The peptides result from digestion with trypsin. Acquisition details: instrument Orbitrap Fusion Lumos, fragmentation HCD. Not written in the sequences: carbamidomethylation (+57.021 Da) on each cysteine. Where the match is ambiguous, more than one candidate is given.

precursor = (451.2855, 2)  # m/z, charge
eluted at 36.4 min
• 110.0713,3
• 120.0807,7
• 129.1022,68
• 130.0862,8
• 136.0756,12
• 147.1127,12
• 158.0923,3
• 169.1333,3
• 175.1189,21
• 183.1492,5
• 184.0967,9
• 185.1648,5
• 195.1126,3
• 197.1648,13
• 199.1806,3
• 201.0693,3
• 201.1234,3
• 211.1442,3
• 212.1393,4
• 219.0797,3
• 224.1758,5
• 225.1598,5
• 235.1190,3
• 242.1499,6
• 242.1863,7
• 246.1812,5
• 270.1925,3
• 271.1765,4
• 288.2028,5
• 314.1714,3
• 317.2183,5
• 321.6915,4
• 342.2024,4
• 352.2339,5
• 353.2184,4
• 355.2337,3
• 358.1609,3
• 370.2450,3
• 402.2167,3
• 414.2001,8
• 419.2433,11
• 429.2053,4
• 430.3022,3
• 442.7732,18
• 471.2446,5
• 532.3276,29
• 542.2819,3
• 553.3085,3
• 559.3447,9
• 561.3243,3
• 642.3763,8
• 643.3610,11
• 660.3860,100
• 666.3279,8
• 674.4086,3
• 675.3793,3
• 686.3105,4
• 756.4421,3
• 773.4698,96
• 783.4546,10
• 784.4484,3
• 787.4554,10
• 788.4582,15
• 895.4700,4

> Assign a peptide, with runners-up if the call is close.
KLQLMLR
Conf.: 0.99
Other candidates: none

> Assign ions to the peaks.
158.0923,y1-NH3
175.1189,y1
224.1758,b2-H2O
225.1598,b2-NH3
242.1499,internal LQ
242.1863,b2
270.1925,y2-H2O
271.1765,y2-NH3
288.2028,y2
352.2339,b3-H2O
353.2184,b3-NH3
355.2337,internal LQL
370.2450,b3
402.2167,y3-NH3
419.2433,y3
442.7732,precursor-NH3²⁺
532.3276,y4
643.3610,y5-NH3
660.3860,y5
756.4421,y6-NH3
773.4698,y6

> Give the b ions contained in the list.
b2 and b3.